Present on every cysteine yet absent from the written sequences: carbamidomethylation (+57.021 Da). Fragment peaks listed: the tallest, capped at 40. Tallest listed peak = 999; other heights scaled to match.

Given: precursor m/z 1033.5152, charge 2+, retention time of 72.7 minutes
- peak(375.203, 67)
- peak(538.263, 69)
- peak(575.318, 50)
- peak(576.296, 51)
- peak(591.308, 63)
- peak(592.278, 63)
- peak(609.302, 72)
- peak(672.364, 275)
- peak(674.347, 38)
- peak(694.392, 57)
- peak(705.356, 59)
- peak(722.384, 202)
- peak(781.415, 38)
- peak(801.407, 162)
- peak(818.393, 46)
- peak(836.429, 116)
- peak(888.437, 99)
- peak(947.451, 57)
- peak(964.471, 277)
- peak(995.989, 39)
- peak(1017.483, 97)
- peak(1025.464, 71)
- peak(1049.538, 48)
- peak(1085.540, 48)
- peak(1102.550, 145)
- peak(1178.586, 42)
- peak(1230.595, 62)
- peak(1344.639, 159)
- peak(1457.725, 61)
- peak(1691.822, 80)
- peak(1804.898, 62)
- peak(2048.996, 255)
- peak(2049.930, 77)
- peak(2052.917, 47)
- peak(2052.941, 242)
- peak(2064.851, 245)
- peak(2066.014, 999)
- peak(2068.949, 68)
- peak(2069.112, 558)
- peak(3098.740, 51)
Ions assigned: y5 at 575.318; y6 at 672.364; y7 at 801.407; y8 at 888.437; y9 at 1017.483; y12 at 1230.595; y13 at 1344.639; y14 at 1457.725; y16 at 1691.822; y17 at 1804.898; b3 at 375.203; b4 at 538.263; b5 at 609.302; b6 at 722.384; b7 at 836.429; b10 at 1049.538; b11 at 1178.586; b5-NH3 at 592.278; b6-NH3 at 705.356; a6 at 694.392; precursor at 2066.014
Proposed peptide: FNIYAINGGVESEPLTGER
Certainty: 99%
Mods: none; Chemical formula: C91H140N24O31; Intensity explained: 55%; Bond coverage: 11 of 18; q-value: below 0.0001; Measured neutral mass: 2065.016 Da

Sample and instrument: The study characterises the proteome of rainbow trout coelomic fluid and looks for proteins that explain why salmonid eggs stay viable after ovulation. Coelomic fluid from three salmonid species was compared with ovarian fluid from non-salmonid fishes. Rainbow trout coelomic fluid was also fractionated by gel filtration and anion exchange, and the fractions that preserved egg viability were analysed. Enzymatic digestion was performed using trypsin. The measurements were made on timsTOF Pro.